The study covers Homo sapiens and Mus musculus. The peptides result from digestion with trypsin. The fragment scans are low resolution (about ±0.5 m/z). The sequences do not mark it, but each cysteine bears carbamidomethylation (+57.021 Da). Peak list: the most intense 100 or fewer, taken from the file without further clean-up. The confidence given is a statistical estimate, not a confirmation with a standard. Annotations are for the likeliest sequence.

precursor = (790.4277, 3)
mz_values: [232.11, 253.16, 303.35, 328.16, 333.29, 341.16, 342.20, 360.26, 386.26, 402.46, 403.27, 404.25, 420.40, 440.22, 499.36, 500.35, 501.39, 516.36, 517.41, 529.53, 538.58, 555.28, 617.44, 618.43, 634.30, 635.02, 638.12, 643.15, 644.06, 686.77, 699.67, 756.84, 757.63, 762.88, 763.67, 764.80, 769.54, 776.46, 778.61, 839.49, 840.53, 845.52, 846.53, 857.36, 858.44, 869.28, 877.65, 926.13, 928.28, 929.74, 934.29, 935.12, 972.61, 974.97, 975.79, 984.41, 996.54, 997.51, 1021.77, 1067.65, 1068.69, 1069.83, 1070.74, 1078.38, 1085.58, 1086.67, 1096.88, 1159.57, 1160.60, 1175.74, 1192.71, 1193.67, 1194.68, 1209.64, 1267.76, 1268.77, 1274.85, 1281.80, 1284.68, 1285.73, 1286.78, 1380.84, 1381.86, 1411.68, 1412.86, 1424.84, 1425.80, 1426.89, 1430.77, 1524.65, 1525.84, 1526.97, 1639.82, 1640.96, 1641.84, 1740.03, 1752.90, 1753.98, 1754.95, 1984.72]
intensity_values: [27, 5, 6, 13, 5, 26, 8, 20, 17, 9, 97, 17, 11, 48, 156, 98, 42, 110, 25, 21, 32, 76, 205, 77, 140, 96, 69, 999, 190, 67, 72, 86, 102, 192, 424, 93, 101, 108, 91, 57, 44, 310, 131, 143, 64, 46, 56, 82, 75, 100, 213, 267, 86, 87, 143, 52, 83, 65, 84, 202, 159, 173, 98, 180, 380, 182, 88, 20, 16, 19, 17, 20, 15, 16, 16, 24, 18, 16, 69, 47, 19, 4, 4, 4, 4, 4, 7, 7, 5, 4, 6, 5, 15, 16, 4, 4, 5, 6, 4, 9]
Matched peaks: 232.11: y2, 403.27: y3, 404.25: y3+i, 499.36: y4-NH3, 516.36: y4, 517.41: y4+i, 617.44: y5, 618.43: y5+i, 643.15: y11^2, 699.67: y12^2, 756.84: y13^2 or y20^3, 762.88: b14^2, 839.49: b8-H2O, 845.52: y7, 846.53: y7+i, 857.36: b8 or y15^2, 972.61: b9, 974.97: b18-H2O^2, 1021.77: y18^2, 1067.65: b10-H2O, 1068.69: b10-H2O+i, 1069.83: b19^2, 1078.38: y19^2, 1085.58: b10, 1086.67: b10+i, 1284.68: y11, 1285.73: y11+i, 1639.82: b15, 1640.96: b15+i, 1752.90: b16
Peptide call: TILSNQTVDIPENVDITLK[Carbamyl]GR
Chance of being right: 0.90
Next best: none
Modifications: carbamylation on K19
Theoretical neutral mass: 2368.2598 Da
Precursor mass error: +0.6 ppm
Cleavages seen: 10 of 20
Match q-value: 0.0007
Order not fixed by the main ion series: T1-I2, S4-D9, P11-V14, G20-R21